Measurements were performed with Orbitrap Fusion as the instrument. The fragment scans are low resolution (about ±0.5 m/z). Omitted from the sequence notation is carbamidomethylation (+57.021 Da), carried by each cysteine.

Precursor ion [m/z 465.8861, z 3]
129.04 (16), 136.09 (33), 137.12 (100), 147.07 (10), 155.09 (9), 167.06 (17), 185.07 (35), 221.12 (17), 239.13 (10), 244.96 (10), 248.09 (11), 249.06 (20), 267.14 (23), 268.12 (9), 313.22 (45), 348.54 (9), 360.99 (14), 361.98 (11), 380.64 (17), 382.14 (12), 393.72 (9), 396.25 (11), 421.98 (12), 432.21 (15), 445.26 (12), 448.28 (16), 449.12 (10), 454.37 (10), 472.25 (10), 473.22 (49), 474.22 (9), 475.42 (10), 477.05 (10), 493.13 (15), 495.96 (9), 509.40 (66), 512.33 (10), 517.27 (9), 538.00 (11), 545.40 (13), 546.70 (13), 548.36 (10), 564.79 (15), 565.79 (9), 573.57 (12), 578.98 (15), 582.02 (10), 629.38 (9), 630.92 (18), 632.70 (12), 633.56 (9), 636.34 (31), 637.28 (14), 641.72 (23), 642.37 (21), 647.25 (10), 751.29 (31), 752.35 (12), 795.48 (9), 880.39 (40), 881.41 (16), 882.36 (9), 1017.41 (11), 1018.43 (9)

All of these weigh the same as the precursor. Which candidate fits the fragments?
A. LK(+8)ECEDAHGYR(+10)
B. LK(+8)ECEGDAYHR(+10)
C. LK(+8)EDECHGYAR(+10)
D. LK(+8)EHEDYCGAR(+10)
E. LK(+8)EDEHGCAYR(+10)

D, that is, LK(+8)EHEDYCGAR(+10).

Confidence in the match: firm, 99%
Peak assignments: 136.09 (Y immonium) | 185.07 (y1) | 239.13 (y2-NH3) | 313.22 (y3) | 380.64 (b6^2) | 473.22 (y4) | 474.22 (y4 iso1) | 509.40 (y8^2) | 636.34 (y5) | 637.28 (y5 iso1) | 641.72 (y10^2) | 751.29 (y6) | 752.35 (y6 iso1) | 880.39 (y7) | 881.41 (y7 iso1) | 1017.41 (y8) | 1018.43 (y8 iso1)